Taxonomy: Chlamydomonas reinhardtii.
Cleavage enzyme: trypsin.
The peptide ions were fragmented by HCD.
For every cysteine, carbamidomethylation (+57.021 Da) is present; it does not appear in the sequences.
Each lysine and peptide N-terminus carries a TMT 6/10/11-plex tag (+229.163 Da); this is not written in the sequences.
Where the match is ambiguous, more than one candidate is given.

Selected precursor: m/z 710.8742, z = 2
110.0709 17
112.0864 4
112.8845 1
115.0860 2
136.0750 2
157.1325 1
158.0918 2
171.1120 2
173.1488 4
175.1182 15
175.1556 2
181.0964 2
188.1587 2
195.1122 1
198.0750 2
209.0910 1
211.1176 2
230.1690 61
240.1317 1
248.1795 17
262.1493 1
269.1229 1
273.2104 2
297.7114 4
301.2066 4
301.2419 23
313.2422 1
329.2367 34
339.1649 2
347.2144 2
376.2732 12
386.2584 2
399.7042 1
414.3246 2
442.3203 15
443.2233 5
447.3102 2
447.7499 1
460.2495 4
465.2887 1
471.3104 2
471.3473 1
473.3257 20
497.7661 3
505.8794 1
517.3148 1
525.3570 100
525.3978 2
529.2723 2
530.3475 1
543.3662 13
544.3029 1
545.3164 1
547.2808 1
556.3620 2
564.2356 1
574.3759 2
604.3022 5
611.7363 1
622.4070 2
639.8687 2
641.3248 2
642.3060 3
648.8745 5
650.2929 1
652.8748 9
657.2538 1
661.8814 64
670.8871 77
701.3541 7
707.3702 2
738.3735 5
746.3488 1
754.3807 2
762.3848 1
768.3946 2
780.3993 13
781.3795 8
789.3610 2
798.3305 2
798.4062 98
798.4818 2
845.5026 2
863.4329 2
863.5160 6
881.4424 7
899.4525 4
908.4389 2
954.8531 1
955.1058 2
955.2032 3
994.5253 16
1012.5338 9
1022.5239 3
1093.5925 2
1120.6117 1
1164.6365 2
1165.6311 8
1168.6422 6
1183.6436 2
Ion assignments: 112.0864 -> R-NH3 immonium; 158.0918 -> y1-NH3; 175.1182 -> y1; 195.1122 -> int. PP; 230.1690 -> intact tag; 262.1493 -> y2; 301.2419 -> a1; 329.2367 -> b1; 339.1649 -> int. PPGS; 399.7042 -> y8^2+; 414.3246 -> a2; 442.3203 -> b2; 443.2233 -> y4-NH3; 460.2495 -> y4; 497.7661 -> y10-H3PO4^2+; 525.3570 -> b3-H3PO4; 529.2723 -> y5-H2O; 547.2808 -> y5; 604.3022 -> y6; 622.4070 -> b4-H3PO4; 661.8814 -> precursor-H3PO4^2+; 701.3541 -> y7; 780.3993 -> y8-H2O; 781.3795 -> y8-NH3; 798.4062 -> y8; 863.5160 -> b7-H3PO4; 881.4424 -> y9-H3PO4; 994.5253 -> y10-H3PO4
Suggested sequence: VLT(+79.97)PPGSPTSR, probability 99%
Modifications: phosphorylation on T3
Mass error: +0.9 ppm
Matched intensity: 62%
Taxon: Chlamydomonas reinhardtii
Order taken from the database: P8-T9